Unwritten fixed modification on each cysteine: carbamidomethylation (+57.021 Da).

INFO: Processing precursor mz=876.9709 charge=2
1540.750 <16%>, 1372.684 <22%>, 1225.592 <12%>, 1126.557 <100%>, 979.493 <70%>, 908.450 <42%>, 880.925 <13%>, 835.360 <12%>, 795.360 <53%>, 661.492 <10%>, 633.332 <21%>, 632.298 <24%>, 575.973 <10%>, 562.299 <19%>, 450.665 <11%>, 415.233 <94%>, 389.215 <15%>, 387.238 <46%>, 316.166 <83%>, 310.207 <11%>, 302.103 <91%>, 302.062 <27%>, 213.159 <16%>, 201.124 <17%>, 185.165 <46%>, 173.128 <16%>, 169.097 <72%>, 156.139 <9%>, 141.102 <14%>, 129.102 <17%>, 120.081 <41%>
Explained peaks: 120.081 Imm-F, 129.102 y1-H2O, 141.102 int. PA-CO, 169.097 int. PA, 185.165 a2, 213.159 b2, 310.207 b3, 316.166 int. PAF, 389.215 y3, 415.233 int. PAFV, 562.299 int. PAFVF, 632.298 y5, 795.360 y6, 908.450 y7, 979.493 y8, 1126.557 y9, 1372.684 y11, 1540.750 y13
Interpretation: VLPAFVFALYNENQK
How sure: near certain, 99%
Alternative assignments: none in contention
Modified residues: none
Formula: C84H125N19O22
Intensity explained: 72%
Bonds covered: 9 of 14
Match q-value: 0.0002
Neutral mass: 1751.927 Da
Residues whose order the peaks leave open: V1-L2, F5-V6, N11-E12, N13-K15

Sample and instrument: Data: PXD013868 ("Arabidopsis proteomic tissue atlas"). Taxon: Arabidopsis thaliana. Experimental condition: strain: Columbia-0; genotype: wild type. The sample was digested using trypsin. Fragment spectra were generated by HCD and measured on Q Exactive HF.